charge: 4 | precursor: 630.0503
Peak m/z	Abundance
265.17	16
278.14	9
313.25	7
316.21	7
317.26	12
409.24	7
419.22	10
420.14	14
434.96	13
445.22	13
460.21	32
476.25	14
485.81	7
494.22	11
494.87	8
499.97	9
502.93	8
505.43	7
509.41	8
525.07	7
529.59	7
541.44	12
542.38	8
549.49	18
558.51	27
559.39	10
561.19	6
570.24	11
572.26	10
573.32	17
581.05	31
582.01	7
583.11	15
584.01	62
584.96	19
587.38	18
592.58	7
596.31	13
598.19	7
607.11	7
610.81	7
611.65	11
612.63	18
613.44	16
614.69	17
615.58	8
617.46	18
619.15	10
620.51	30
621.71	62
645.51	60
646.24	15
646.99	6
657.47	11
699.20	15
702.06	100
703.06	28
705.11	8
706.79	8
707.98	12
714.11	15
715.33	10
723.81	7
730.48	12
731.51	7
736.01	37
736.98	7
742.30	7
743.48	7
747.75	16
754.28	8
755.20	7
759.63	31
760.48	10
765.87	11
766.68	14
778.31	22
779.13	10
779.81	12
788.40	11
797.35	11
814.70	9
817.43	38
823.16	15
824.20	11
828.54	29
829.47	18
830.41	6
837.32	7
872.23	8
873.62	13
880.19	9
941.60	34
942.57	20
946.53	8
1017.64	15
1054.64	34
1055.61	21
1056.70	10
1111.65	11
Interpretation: KLAPDAYNNQIEYEHRAPECR
How sure: very strong
Monoisotopic mass: 2516.1867 Da
Error: -5.8 ppm
Backbone bonds with an ion: 9 of 20
Observed mass: 2516.172 Da
Interpreted peaks: 278.14 (y2); 313.25 (b3); 494.22 (b9^2+); 558.51 (b10^2+); 581.05 (y9^2+ or y14-18^3+); 596.31 (b6); 645.51 (y10^2+); 702.06 (y11^2+); 736.01 (y18^3+); 742.30 (b7-17); 759.63 (y19^3+ or b7); 765.87 (y12^2+); 823.16 (y13^2+); 880.19 (y14^2+); 1054.64 (y17^2+)

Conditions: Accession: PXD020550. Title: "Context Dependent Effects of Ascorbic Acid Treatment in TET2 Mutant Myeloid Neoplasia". Source species: Homo sapiens. Digestion protease: trypsin. Fragmentation: CID; instrument: LTQ Orbitrap Elite. The fragment scans are low resolution (about ±0.5 m/z).